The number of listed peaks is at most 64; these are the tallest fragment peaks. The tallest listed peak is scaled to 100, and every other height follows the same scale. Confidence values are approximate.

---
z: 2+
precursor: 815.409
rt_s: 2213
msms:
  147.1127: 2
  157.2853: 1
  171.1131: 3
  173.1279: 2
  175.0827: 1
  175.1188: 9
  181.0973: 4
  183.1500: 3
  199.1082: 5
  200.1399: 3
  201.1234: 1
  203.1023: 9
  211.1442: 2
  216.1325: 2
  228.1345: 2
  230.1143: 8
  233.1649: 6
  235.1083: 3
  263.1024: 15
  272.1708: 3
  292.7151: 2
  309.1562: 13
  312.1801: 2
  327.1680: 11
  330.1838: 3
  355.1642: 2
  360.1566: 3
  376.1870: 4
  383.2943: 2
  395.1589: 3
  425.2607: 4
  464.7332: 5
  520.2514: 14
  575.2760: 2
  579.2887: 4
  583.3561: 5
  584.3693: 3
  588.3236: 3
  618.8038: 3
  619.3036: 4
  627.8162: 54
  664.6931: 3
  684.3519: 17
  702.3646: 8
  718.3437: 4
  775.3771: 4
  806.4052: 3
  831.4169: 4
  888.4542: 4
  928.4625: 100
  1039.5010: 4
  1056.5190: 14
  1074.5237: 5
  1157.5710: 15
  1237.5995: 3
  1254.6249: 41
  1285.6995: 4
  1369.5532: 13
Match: FDLPTQPENYLHR (confidence 99%)
Modified residues: none
Formula: C74H108N20O22
Theoretical neutral mass: 1628.7947 Da
Intensity explained: 80%
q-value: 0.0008
Measured neutral mass: 1628.803 Da
Peak identities:
171.11,PT-28 internal
175.12,y1
181.10,PT-18 internal
183.15,LP-28 internal
199.11,PT internal
211.14,LP internal
230.11,TQ internal
235.11,a2
263.10,b2
309.16,PTQ-18 internal
312.18,y2
327.17,PTQ internal
376.19,b3
425.26,y3
464.73,y7^2+
520.25,y8-17^2+
579.29,y9^2+
588.32,y4
618.80,y10-18^2+
619.30,y10-17^2+
627.82,y10^2+
684.35,y11^2+
702.36,y5
806.41,parent-18^2+
831.42,y6
928.46,y7
1039.50,y8-17
1056.52,y8
1157.57,y9
1237.60,y10-17
1254.62,y10

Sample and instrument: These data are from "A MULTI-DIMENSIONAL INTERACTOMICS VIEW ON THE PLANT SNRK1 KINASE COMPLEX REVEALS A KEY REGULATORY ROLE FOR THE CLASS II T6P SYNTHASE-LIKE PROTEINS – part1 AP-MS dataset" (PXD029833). Origin (species): Arabidopsis thaliana. Protease: trypsin.